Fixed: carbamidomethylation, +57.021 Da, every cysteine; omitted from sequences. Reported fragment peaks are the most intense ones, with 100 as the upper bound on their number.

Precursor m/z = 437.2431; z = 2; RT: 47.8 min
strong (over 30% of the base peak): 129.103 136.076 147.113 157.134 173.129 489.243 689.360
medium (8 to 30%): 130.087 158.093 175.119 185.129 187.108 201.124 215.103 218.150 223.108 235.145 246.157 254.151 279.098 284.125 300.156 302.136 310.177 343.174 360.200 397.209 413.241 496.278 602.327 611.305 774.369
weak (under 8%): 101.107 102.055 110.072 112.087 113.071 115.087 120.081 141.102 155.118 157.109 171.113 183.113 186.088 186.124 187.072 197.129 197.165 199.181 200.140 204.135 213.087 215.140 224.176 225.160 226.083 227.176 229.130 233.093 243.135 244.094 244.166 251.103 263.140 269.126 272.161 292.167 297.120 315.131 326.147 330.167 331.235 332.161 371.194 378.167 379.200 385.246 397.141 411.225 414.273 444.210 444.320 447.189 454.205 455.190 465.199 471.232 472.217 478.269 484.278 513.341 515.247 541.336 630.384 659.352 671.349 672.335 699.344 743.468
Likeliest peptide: ALSIENAR, 99%
Modifications: none | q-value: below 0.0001 | From protein: Lysine 5,6-aminomutase alpha subunit (FN1863, Q8RHX7) | Species: Fusobacterium nucleatum | Observed mass: 872.472 Da
Identified fragments:
102.055  Imm-E
112.087  Imm-R-NH3
157.109  y1-H2O
157.134  a2
158.093  y1-NH3
175.119  y1
185.129  b2
229.130  y2-NH3
244.166  a3
246.157  y2
254.151  b3-H2O
272.161  b3
297.120  ENA-H2O internal
315.131  ENA internal
330.167  SIE internal
343.174  y3-NH3
360.200  y3
385.246  b4
444.210  SIEN internal
471.232  y4-H2O
472.217  y4-NH3
489.243  y4
496.278  b5-H2O
602.327  y5
611.305  b6-NH3
671.349  y6-H2O
672.335  y6-NH3
689.360  y6
Likely co-fragmented peptide: KLGEILAK, 2+, precursor 436.28. Ions: y1 147.113, y2 218.150, y3 331.235, y4 444.320, b5 541.336, y6 630.384, y7 743.468

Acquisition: Sampled organism(s): Fusobacterium nucleatum subsp. nucleatum ATCC 23726. Recorded for this sample: strain: ATCC 23726; material: cells; genome: NZ_CP028109.1. Digestion was done with trypsin. Spectra were recorded on Orbitrap Fusion using HCD fragmentation.